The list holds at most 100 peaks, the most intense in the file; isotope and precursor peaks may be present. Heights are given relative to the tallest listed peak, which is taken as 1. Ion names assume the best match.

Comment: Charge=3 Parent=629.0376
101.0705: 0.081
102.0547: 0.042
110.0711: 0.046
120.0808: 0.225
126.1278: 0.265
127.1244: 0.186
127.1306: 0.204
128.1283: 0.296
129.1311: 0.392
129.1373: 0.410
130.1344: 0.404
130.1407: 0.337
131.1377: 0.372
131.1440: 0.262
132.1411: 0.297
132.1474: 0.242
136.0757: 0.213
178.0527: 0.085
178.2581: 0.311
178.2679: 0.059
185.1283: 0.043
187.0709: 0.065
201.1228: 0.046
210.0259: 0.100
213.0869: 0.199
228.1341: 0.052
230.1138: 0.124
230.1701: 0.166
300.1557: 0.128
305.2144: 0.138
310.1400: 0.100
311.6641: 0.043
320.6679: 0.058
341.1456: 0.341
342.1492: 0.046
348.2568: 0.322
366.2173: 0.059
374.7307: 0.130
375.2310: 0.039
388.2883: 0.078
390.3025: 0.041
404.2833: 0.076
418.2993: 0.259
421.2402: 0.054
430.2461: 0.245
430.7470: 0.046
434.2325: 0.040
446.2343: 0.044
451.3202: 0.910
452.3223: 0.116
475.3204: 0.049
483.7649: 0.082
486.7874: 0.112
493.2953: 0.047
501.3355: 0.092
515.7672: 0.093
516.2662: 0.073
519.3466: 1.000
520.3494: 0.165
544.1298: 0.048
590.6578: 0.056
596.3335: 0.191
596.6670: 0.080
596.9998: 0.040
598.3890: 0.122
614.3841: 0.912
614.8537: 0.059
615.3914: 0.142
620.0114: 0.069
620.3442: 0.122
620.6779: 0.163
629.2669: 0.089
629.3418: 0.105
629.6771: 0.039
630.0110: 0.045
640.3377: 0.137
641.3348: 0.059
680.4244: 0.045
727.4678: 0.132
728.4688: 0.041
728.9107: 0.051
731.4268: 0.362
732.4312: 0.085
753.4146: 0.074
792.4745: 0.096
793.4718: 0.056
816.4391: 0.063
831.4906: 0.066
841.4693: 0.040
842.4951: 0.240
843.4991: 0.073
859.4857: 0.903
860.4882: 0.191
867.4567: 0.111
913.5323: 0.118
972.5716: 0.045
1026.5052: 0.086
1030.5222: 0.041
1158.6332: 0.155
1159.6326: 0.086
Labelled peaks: 101.07 (Q immonium) | 126.13 (reporter ion) | 127.12 (reporter ion) | 127.13 (reporter ion) | 128.13 (reporter ion) | 129.13 (reporter ion) | 129.14 (reporter ion) | 130.13 (reporter ion) | 130.14 (reporter ion) | 131.14 (reporter ion) | 131.14 (reporter ion) | 132.14 (reporter ion) | 132.15 (reporter ion) | 136.08 (Y immonium) | 185.13 (int(LA)) | 187.07 (int(AD)) | 213.09 (int(PD)) | 300.16 (int(LAD)) | 305.21 (intact tag) | 341.15 (int(PDQ)) | 342.15 (int(PDQ) isotope) | 390.30 (a1) | 418.30 (b1) | 451.32 (y1) | 452.32 (y1 isotope) | 501.34 (b2-H2O) | 519.35 (b2) | 520.35 (b2 isotope) | 598.39 (b3-H2O) | 614.38 (y2) | 615.39 (y2 isotope) | 727.47 (y3) | 728.47 (y3 isotope) | 731.43 (b4) | 732.43 (b4 isotope) | 831.49 (a5) | 841.47 (b5-H2O) | 842.50 (y4) | 843.50 (y4 isotope) | 859.49 (b5) | 860.49 (b5 isotope) | 913.53 (y5) | 972.57 (b6) | 1158.63 (b8) | 1159.63 (b8 isotope)
Proposed peptide: [TMTpro]-ITPDQLADLYK[TMTpro], probability 99%
Modifications: a TMTpro tag on the N-terminus and a TMTpro tag on K11
Elemental formula: C74[13C]14H143N15[15N]4O25
Precursor error: +3.0 ppm
Explained intensity: 69%
Cleavages seen: 9 of 10
Taxon: Mus musculus
Measured neutral mass: 1884.091 Da
Cleavage: one end was not made by the enzyme
Residues the ladder does not order: P3-D4

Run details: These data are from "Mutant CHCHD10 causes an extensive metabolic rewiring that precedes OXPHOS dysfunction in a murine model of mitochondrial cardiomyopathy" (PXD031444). Derived from Mus musculus. Experimental condition: material: heart. Enzyme used for proteolysis: trypsin. Data were collected with HCD fragmentation on Orbitrap Fusion Lumos.